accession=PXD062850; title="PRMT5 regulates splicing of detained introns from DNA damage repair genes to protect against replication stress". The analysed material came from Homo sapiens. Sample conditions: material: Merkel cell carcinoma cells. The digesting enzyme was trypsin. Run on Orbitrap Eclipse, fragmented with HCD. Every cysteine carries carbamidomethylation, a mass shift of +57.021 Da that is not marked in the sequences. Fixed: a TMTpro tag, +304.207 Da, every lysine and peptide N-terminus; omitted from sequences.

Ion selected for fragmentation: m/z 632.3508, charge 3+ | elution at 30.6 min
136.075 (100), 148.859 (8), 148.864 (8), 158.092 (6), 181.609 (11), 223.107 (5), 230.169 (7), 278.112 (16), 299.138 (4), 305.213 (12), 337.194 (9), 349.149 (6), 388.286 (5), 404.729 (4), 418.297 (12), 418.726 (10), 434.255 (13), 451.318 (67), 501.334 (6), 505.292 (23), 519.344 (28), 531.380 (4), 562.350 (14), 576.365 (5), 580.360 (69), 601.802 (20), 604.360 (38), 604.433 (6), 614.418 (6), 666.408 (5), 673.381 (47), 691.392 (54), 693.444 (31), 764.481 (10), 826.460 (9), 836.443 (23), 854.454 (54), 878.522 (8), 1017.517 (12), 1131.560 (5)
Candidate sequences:
1. EAVSYYNALEK 0.99
Formula: C74[13C]14H137N15[15N]4O26; Precursor mass error: -1.5 ppm; Explained intensity: 79%; Cleavages seen: 10 of 10; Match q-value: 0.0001; Protein match: Protein Spindly (SPDL1, Q96EA4); Protein positions: 218-228
Fragment assignments: Y immonium at 136.08; YN internal at 278.11; cleaved tag at 305.21; YNA internal at 349.15; b1 at 434.26; y1 at 451.32; b2 at 505.29; y2-H2O at 562.35; a3 at 576.37; y2 at 580.36; b3 at 604.36; b4-H2O at 673.38; b4 at 691.39; y3 at 693.44; y4 at 764.48; a5 at 826.46; b5-H2O at 836.44; b5 at 854.45; y5 at 878.52; b6 at 1017.52; b7 at 1131.56